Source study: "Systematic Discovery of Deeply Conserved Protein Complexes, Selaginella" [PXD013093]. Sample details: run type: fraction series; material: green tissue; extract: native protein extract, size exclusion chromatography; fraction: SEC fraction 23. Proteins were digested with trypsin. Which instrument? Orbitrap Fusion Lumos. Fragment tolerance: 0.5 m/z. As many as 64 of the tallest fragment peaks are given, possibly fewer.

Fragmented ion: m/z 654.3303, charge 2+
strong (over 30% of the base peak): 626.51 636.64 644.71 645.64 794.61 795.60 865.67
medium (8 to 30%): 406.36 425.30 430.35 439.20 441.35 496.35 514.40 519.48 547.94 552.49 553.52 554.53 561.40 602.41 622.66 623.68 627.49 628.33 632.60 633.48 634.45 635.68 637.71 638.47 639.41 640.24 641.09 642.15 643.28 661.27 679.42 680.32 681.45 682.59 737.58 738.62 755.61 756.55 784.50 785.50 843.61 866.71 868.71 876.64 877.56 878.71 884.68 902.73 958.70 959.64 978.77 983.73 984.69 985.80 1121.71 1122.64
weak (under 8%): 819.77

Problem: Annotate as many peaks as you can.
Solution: 406.36: y4 | 425.30: b4-H2O | 496.35: b5-H2O | 514.40: b5 | 519.48: y5 | 645.64: prec-H2O++ | 737.58: y7 | 738.62: y7 isotope | 794.61: y8 | 795.60: y8 isotope | 865.67: y9 | 866.71: y9 isotope | 959.64: b10 | 978.77: y10

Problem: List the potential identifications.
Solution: EAELAGSMIGTTK
Estimated probability: 99%

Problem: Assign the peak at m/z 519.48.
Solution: It is y5 at m/z 519.48: the last 5 residues (IGTTK), charge 1+.

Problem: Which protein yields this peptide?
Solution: Adenylosuccinate synthetase, chloroplastic (PURA, D8RGZ6), residues 181 to 193.

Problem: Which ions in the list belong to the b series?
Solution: b5 and b10.

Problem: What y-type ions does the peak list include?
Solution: y4, y5, y7, y8, y9 and y10.